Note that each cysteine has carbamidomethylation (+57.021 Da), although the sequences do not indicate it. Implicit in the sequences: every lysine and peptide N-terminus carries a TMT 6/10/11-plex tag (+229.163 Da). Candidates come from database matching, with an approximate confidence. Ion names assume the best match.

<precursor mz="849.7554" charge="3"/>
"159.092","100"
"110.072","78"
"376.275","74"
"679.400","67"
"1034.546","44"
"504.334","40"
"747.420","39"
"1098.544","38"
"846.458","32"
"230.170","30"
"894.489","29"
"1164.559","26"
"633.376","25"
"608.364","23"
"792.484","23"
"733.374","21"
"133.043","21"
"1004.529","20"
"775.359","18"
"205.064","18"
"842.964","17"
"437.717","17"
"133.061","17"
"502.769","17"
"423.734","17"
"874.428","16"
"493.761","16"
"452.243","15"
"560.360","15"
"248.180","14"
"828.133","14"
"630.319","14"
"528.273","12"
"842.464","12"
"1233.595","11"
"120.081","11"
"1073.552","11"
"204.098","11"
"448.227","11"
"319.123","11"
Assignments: 120.081 -> imm(F) | 133.043 -> imm(C(cam)) | 159.092 -> imm(W) | 205.064 -> M[Oxidation]G internal | 230.170 -> intact tag | 376.275 -> y1+ | 504.334 -> y2+ | 633.376 -> y3+ | 733.374 -> b5+ | 747.420 -> y4+ | 846.458 -> b6+ | 894.489 -> y5+ | 1004.529 -> b8+ | 1034.546 -> y7-CH4SO+ | 1098.544 -> y7+ | 1164.559 -> b9+
Peptide candidates:
#1 AVEM[Oxidation]GLGTCWVGM[Oxidation]FNEQK | 99%
Monoisotopic mass: 2546.2373 Da; Precursor error: +2.8 ppm; Protein: Nitroreductase domain-containing protein (DQK91_16410, A0A6P1ZDI9); Residues: 151-168; Observed mass: 2546.244 Da; Residues whose order the peaks leave open: A1-G5, G7-T8, W10-V11, G12-M13
Likely co-fragmented peptide: EAGCQVM[Oxidation]IEGPGHVPMNLVAEHIATMK (4+), giving 608.364 -> y3+ | 679.400 -> y4+ | 775.359 -> b5+ | 792.484 -> y5+ | 874.428 -> b6+

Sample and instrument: The biological source of the sample is Oceanidesulfovibrio marinus. The sample: run type: fraction series; strain: CS1; material: cells. The proteins had been digested by trypsin. Run on Q Exactive Plus, fragmented with HCD.